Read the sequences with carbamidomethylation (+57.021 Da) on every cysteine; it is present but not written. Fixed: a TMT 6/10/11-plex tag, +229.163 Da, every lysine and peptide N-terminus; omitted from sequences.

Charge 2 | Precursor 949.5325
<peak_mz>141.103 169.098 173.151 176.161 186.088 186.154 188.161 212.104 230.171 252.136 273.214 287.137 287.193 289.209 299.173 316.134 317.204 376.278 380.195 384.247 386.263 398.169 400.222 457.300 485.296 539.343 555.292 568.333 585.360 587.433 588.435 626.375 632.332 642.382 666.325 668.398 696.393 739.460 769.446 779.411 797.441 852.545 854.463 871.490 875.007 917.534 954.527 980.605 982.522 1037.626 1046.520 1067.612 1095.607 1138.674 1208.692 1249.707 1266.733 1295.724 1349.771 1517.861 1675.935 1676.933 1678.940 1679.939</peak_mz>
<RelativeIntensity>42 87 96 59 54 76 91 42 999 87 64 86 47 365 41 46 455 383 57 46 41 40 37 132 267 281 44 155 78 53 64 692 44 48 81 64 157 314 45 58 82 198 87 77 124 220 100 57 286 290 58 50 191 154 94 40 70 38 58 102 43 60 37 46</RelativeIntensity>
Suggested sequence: SPAM[Oxidation]QTGQLISYK
Conf.: firm, 99%
Molecular formula: C78[13C]8H142N18[15N]2O25S; Calculated mass: 1897.0385 Da; Cleavages seen: 11 of 12; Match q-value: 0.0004; Source protein: DUF3786 domain-containing protein (Dhaf_3721, B8FRH7); Taxon: Desulfitobacterium hafniense; Measured neutral mass: 1897.050 Da; Order not shown by the fragments: P2-A3
Explained peaks: 141.103 int PA-CO | 169.098 int PA | 186.088 int GQ | 230.171 cleaved tag | 287.137 int QTG | 289.209 a1 | 299.173 int GQL | 316.134 int PAM[Oxidation] | 317.204 b1 | 376.278 y1 | 386.263 a2 | 400.222 int TGQL | 457.300 a3 | 485.296 b3 | 539.343 y2 | 568.333 b4-CH4SO | 626.375 y3 | 632.332 b4 | 696.393 b5-CH4SO | 739.460 y4 | 797.441 b6-CH4SO | 852.545 y5 | 854.463 b7-CH4SO | 917.534 precursor-CH4SO++ | 980.605 y6 | 982.522 b8-CH4SO | 1037.626 y7 | 1046.520 b8 | 1095.607 b9-CH4SO | 1138.674 y8 | 1208.692 b10-CH4SO | 1249.707 y9-NH3 | 1266.733 y9 | 1295.724 b11-CH4SO | 1349.771 y10-CH4SO | 1517.861 y12-CH4SO

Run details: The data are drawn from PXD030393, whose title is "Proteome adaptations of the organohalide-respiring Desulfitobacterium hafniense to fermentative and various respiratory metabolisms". The sample was sourced from Desulfitobacterium hafniense DCB-2. Sample details: strain: DCB-2; material: cells; extract: OFF-Gel peptide fraction; fraction: 12. Protease for the digest: trypsin. Acquired on Orbitrap Fusion Lumos with HCD.